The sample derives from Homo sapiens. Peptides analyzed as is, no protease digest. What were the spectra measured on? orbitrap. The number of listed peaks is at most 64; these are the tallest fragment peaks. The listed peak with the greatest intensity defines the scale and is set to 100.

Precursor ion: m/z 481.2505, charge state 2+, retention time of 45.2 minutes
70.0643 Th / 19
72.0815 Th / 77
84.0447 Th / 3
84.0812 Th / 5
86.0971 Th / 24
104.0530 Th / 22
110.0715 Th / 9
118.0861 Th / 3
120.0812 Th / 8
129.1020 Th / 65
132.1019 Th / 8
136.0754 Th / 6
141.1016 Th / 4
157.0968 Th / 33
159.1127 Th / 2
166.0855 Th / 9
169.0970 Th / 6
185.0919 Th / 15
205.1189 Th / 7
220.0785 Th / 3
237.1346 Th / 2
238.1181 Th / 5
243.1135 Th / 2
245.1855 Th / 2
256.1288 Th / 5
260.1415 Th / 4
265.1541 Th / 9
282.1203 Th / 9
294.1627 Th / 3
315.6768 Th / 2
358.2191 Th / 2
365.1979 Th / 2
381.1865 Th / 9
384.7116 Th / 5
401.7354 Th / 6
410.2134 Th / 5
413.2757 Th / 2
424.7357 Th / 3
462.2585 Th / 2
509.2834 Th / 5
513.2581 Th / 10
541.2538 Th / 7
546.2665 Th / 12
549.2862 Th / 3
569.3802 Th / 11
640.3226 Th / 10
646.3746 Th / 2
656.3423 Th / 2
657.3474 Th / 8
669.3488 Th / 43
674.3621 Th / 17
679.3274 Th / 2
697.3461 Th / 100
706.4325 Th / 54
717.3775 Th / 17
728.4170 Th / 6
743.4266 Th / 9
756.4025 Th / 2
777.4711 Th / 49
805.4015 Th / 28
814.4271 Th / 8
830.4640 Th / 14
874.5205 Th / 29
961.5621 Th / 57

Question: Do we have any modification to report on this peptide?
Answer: No modification to report.

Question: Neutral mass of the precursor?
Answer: The neutral mass is 960.486 Da, from (m/z − 1.00728) × 2.

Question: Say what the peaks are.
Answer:
166.0855: y1 +F
265.1541: y2 +V
546.2665: y5 +SGH
674.3621: y6 +K
805.4015: y7 +M
157.0968: b2 +GV
697.3461: b7
679.3274: b7-18
129.1020: a2
260.1415: a3
669.3488: a7
237.1346: internal HV
282.1203: internal SGH
381.1865: internal SGHV
410.2134: internal KSGH
72.0815: immonium V
84.0812: immonium K-17
104.0530: immonium M
110.0715: immonium H
120.0812: immonium F

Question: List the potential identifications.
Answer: GVMKSGHVF [0.99]
Probably mixed in: SPAHRPALL [z=2] - y1 132.1019, b2 185.0919, y2 245.1855, b3 256.1288, y4 413.2757, b5 549.2862, y5 569.3802, y6 706.4325, b7 717.3775, y7 777.4711, b8 830.4640, y8 874.5205